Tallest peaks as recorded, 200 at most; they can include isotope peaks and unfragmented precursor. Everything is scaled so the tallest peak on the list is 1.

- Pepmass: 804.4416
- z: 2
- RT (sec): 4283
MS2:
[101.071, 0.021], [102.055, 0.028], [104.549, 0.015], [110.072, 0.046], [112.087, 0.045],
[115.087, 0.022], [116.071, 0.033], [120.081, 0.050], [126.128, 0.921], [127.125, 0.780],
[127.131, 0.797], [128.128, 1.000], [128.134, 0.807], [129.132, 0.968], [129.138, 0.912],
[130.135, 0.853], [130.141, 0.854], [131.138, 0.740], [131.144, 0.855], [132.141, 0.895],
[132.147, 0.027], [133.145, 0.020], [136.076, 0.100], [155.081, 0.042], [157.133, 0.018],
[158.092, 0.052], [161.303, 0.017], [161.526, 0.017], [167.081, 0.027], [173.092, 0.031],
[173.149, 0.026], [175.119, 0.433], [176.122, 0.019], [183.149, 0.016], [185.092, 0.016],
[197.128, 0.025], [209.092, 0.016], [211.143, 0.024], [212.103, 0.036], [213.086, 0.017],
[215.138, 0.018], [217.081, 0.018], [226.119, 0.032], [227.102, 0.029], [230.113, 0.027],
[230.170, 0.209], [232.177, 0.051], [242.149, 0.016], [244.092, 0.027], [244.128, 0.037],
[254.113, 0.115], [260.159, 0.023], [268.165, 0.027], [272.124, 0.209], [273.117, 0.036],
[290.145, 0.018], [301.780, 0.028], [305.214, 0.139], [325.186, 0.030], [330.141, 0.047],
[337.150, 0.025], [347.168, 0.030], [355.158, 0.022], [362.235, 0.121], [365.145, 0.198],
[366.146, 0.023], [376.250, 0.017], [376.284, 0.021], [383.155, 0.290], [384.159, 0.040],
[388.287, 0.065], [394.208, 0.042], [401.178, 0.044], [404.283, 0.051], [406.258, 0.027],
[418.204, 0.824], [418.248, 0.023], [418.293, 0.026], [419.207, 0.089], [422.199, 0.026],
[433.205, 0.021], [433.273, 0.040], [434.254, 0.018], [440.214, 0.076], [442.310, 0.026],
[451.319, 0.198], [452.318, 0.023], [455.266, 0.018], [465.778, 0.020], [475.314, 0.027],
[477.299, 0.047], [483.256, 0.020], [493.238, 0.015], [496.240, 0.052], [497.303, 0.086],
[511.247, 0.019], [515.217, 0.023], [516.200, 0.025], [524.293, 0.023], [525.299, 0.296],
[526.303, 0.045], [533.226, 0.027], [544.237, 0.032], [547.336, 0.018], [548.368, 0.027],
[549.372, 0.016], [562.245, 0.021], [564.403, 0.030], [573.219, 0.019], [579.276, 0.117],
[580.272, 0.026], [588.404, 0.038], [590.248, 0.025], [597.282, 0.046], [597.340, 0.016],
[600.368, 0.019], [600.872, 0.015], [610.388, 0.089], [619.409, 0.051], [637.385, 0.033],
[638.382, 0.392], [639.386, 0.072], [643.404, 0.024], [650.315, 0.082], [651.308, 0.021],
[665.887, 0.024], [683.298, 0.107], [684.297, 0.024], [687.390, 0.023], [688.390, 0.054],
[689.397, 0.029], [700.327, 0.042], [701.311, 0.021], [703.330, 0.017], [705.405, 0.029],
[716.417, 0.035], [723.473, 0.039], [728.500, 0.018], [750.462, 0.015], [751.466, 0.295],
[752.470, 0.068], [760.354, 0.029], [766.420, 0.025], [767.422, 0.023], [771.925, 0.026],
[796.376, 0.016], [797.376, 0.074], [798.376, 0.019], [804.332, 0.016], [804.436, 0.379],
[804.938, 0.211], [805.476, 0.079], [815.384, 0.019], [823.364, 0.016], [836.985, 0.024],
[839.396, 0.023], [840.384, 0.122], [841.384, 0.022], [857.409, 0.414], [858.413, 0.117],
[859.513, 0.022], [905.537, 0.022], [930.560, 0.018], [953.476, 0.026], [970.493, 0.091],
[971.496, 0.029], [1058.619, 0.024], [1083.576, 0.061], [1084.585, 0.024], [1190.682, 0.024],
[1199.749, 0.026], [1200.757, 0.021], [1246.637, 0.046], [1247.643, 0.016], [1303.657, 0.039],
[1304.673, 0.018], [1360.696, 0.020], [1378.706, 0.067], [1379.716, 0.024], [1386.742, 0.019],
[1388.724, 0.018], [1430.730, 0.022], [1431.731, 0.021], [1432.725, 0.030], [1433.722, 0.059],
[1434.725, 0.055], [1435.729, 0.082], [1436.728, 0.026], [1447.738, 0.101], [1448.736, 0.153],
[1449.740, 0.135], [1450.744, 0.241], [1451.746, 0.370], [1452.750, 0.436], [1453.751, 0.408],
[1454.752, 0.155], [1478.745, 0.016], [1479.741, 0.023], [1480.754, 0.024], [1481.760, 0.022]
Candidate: (tmtpro)-GYIIPGLGDAGDR
P(correct): 99%
Elemental formula: C65[13C]7H115N17[15N]2O22
Share of listed intensity explained: 70%
Bond coverage: 12 of 12
Precursor neutral mass: 1606.869 Da
Order not shown by the fragments: none
Assigned peaks: imm(R-NH3) = 112.087; reporter = 126.128; reporter = 127.125; reporter = 127.131; reporter = 128.128; reporter = 128.134; reporter = 129.132; reporter = 129.138; reporter = 130.135; reporter = 130.141; reporter = 131.138; reporter = 131.144; reporter = 132.141; reporter = 132.147; reporter = 133.145; imm(Y) = 136.076; internal PG = 155.081; y1-NH3 = 158.092; y1 = 175.119; y1+i = 176.122; internal IP-CO = 183.149; internal IP = 211.143; internal GDA = 244.092; internal IPG = 268.165; y2-NH3 = 273.117; y2 = 290.145; tag ion = 305.214; internal PGLG = 325.186; y3-NH3 = 330.141; y3 = 347.168; b1 = 362.235; y4-NH3 = 401.178; y4 = 418.204; y4+i = 419.207; internal PGLGD = 440.214; a2 = 497.303; internal PGLGDA = 511.247; y5-H2O = 515.217; y5-NH3 = 516.200; b2 = 525.299; b2+i = 526.303; y5 = 533.226; y6 = 590.248; a3 = 610.388; b3 = 638.382; b3+i = 639.386; y7 = 703.330; a4 = 723.473; b4 = 751.466; b4+i = 752.470; y8 = 760.354; p^2 = 804.436; p^2+i = 804.938; y9-H2O = 839.396; y9-NH3 = 840.384; y9-NH3+i = 841.384; y9 = 857.409; y9+i = 858.413; b6 = 905.537; y10 = 970.493; y10+i = 971.496; y11 = 1083.576; y11+i = 1084.585; b9 = 1190.682; y12 = 1246.637; y12+i = 1247.643

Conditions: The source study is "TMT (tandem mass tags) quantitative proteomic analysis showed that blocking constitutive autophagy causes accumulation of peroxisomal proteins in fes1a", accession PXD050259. Species of origin: Arabidopsis thaliana. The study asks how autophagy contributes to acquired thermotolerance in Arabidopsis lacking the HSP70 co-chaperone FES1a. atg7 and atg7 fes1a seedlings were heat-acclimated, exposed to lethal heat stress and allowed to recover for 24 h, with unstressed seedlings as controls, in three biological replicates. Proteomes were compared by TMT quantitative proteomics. Digested with trypsin. Note that the data were acquired on Q Exactive HF with HCD fragmentation.